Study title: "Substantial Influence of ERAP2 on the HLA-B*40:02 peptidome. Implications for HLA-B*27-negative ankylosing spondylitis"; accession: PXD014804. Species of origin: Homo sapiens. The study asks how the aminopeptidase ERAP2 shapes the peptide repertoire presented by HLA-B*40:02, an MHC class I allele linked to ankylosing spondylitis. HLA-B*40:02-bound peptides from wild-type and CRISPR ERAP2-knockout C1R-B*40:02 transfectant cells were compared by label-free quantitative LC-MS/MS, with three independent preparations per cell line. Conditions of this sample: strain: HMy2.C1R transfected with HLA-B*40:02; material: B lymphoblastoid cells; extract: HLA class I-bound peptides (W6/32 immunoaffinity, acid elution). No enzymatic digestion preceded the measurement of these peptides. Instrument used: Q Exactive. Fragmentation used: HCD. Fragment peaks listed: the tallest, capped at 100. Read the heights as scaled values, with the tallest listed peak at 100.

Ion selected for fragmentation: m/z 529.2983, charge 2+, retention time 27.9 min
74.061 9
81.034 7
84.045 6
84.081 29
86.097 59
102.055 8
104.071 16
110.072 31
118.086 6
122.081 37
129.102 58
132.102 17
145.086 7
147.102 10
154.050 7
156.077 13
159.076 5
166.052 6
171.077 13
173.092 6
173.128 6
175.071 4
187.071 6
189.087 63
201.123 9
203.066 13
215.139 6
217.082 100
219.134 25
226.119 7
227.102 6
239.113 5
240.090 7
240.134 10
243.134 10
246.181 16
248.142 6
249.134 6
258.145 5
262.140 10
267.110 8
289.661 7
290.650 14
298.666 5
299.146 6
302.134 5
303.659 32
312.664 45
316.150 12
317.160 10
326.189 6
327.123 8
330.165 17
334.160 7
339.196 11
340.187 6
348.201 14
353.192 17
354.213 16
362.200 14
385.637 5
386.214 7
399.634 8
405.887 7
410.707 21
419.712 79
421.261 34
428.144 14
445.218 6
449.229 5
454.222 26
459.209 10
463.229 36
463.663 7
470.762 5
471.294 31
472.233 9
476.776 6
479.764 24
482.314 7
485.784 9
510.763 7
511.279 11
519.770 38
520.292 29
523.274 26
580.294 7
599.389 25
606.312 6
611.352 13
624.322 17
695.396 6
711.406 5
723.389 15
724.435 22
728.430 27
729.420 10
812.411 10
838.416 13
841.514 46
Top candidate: SELEKPQKV 0.99
PTMs: none; Formula: C46H80N12O16; Calculated monoisotopic mass: 1056.5815 Da; Error: +0.5 ppm; Explained intensity: 34%; Source protein: Histone-lysine N-methyltransferase 2A (KMT2A, Q03164); Species: Homo sapiens; Order taken from the database: P6-Q7
Fragment assignments: immonium E-H2O 84.045 | immonium K-NH3 84.081 | immonium L/I 86.097 | immonium E 102.055 | y(1) 118.086 | a(2) 189.087 | b(2) 217.082 | y(2) 246.181 | b(3) 330.165 | internal KPQ 354.213 | y(7)(2+) 421.261 | b(4) 459.209 | b(8)(2+) 470.762 | y(4) 471.294 | y(8)-H2O(2+) 476.776 | y(8)(2+) 485.784 | precursor-H2O(2+) 520.292 | y(5) 599.389 | y(6)-NH3 711.406 | y(6) 728.430 | b(7) 812.411 | y(7) 841.514